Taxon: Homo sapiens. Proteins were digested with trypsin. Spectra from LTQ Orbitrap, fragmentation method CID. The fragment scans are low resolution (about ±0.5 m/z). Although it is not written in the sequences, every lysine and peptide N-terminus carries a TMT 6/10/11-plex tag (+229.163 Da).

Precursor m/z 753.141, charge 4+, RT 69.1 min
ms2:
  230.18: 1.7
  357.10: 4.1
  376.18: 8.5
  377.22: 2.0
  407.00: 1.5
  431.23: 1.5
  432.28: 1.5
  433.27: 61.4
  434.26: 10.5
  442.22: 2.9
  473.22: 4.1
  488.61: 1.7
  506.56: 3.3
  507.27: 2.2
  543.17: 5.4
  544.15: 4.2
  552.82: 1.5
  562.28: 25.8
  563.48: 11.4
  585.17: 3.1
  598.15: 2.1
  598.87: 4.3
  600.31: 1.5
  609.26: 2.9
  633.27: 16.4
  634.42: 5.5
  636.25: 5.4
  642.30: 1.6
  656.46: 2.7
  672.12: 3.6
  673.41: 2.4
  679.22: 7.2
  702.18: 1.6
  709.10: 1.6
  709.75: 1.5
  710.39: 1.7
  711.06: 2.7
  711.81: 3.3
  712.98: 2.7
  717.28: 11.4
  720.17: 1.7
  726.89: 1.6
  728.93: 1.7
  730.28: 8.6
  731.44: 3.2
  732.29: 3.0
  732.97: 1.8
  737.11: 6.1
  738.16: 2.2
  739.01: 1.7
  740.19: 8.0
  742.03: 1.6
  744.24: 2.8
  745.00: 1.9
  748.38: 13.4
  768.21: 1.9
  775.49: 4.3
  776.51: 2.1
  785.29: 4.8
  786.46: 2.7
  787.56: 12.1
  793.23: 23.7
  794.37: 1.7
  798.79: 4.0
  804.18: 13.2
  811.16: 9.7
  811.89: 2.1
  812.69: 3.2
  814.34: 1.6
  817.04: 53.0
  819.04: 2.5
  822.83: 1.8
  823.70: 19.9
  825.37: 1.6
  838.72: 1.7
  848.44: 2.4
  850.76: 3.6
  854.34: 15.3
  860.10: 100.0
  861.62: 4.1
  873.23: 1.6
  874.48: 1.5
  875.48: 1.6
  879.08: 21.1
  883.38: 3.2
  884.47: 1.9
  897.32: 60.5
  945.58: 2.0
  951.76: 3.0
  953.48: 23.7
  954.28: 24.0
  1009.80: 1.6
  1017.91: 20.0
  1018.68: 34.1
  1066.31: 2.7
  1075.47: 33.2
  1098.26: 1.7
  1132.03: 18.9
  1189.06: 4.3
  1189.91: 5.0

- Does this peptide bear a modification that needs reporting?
  No modifications to list.

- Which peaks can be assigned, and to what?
  376.18 (y1), 377.22 (y1 isotope), 433.27 (y2), 434.26 (y2 isotope), 442.22 (b6(2+)), 562.28 (y3), 609.26 (y9(2+)), 633.27 (y4), 634.42 (y4 isotope), 717.28 (b17(3+)), 748.38 (y5), 775.49 (b12(2+)), 793.23 (b19(3+)), 804.18 (b13(2+)), 817.04 (b20(3+)), 860.10 (b21(3+)), 879.08 (b22(3+)), 883.38 (b6), 884.47 (b6 isotope), 897.32 (b14(2+)), 953.48 (b15(2+)), 1017.91 (b16(2+)), 1075.47 (b17(2+)), 1132.03 (b18(2+)), 1189.06 (b19(2+))

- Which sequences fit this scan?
  HQAFVAELASHEGWLENIDAEGK (secure)

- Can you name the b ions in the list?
  b6, b12, b13, b14, b15, b16, b17, b18, b19, b20, b21 and b22.